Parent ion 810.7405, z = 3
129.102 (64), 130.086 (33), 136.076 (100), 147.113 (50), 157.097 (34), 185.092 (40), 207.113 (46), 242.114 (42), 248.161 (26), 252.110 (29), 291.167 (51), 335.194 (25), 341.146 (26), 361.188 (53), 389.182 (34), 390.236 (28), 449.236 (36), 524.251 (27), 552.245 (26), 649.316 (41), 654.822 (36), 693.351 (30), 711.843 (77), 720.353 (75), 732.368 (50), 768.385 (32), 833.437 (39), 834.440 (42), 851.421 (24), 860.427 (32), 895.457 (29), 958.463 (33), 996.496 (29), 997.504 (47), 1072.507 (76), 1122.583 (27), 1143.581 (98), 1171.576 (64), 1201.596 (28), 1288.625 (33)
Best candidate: DTYRPVPENVHNITTMINSTK (confidence 99%)
Chemical formula: C104H168N30O35S
Calculated mass: 2429.2009 Da
Precursor mass error: -0.5 ppm
Explained intensity: 55%
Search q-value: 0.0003
Source protein: Uncharacterized protein (TDE_0126, Q73RG2)
Protein positions: 482-502
Protein's organism: Treponema denticola
Precursor neutral mass: 2429.200 Da
Assigned peaks:
136.08 → immonium Y
1143.58 → a10
711.84 → b12(2+)
1072.51 → b9
129.10 → y1-18
1171.58 → b10
732.37 → b6
147.11 → y1
654.82 → b11(2+)
449.24 → y4
958.46 → b8
130.09 → y1-17
768.39 → b13(2+)
860.43 → b15-18(2+)
895.46 → y8
252.11 → internal HN
1122.58 → y10
341.15 → internal PEN
248.16 → y2
335.19 → y3

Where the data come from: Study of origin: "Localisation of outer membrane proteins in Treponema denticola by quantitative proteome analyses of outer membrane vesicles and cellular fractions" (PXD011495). Sample: Treponema denticola ATCC 35405. Proteins were subjected to digestion with trypsin. Instrument: Q Exactive (fragmentation by HCD).